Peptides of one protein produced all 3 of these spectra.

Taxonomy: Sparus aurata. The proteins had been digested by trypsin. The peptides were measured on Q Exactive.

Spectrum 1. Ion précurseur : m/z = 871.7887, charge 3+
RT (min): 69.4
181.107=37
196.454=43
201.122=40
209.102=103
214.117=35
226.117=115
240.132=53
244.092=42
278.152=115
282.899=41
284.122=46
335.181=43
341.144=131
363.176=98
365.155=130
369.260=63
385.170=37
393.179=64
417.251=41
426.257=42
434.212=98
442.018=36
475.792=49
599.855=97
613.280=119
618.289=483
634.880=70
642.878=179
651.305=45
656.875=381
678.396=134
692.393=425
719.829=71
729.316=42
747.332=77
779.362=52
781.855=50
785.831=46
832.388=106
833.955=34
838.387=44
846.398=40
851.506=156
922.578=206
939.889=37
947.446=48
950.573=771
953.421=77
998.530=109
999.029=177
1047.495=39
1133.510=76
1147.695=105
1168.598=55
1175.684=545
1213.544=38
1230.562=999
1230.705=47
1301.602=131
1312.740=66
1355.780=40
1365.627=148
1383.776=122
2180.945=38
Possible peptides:
1. VLRPQVSAVPQHAPGETVEPQDMK	very high, 99%
Fragment annotation: {"HA-CO internal": 181.107, "TV internal": 201.122, "HA internal": 209.102, "PQ internal": 226.117, "QD internal": 244.092, "y2": 278.152, "PGE internal": 284.122, "PQD internal": 341.144, "PQH internal": 363.176, "b3": 369.260, "PGET internal": 385.170, "y3": 393.179, "b8-H2O++": 417.251, "b8++": 426.257, "PQHA internal": 434.212, "b9++": 475.792, "PGETVE internal": 613.280, "y5": 618.289, "y12++": 651.305, "b12++": 656.875, "b13++": 692.393, "y13++": 719.829, "y6-H2O": 729.316, "y6": 747.332, "y15++": 832.388, "b16++": 833.955, "y7": 846.398, "b8": 851.506, "a9": 922.578, "y8": 947.446, "b9": 950.573, "b19++": 998.530, "b19++ M+1": 999.029, "y10": 1133.510, "a11": 1147.695, "b22++": 1168.598, "b11": 1175.684, "y11-NH3": 1213.544, "y11": 1230.562, "y12": 1301.602, "b12": 1312.740, "a13": 1355.780, "b13": 1383.776}

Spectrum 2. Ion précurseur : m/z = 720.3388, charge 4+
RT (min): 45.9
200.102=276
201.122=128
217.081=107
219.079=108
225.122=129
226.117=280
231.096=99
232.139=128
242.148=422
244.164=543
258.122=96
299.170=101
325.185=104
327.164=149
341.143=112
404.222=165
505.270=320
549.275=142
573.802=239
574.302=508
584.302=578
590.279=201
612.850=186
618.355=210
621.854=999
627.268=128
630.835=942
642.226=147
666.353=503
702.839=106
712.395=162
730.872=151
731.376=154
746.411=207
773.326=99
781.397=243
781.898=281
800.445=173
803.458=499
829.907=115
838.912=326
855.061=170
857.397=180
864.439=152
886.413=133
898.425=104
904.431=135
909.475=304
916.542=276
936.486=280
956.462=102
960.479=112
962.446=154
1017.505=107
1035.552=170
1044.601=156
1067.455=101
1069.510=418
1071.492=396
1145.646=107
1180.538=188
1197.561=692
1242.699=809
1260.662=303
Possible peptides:
1. GQIEDKADVDMDTEAPQVSHKPGGEPK	high, 90%
Fragment annotation: {"y2": 244.164, "b3": 299.170, "PQV internal": 325.185, "b6-H2O++": 327.164, "PGGE internal": 341.143, "PQVSH internal": 549.275, "y11-NH3++": 573.802, "y6": 584.302, "y12++": 630.835, "y13++": 666.353, "y7": 712.395, "y14++": 730.872, "y14++ M+1": 731.376, "y15++": 781.397, "y15++ M+1": 781.898, "y16-H2O++": 829.907, "y16++": 838.912, "b8": 857.397, "y25+++": 898.425, "y17++": 904.431, "y9": 936.486, "b9": 956.462, "y10": 1035.552, "b10": 1071.492, "y12": 1260.662}

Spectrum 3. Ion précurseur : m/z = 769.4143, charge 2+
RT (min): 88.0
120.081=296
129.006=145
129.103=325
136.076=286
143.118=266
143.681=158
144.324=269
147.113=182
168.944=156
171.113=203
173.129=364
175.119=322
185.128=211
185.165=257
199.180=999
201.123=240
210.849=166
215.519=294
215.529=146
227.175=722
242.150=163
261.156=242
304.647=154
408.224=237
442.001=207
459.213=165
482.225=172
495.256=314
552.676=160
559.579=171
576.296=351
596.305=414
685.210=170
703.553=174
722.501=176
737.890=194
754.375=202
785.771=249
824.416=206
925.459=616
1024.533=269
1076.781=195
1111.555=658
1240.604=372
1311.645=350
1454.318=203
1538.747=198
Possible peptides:
1. LLAESVTEVTSFNK	high, 90%
Fragment annotation: {"Imm-F": 120.081, "y1-H2O": 129.103, "y1": 147.113, "VT-CO internal": 173.129, "LA internal": 185.128, "a2": 199.180, "VT internal": 201.123, "b2": 227.175, "y2": 261.156, "y3": 408.224, "y4": 495.256, "y5": 596.305, "y7": 824.416, "y8": 925.459, "y9": 1024.533, "y10": 1111.555, "y11": 1240.604, "y12": 1311.645}

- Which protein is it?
  Cytoplasmic dynein 1 heavy chain 1 (DYNC1H1, A0A671V6I0).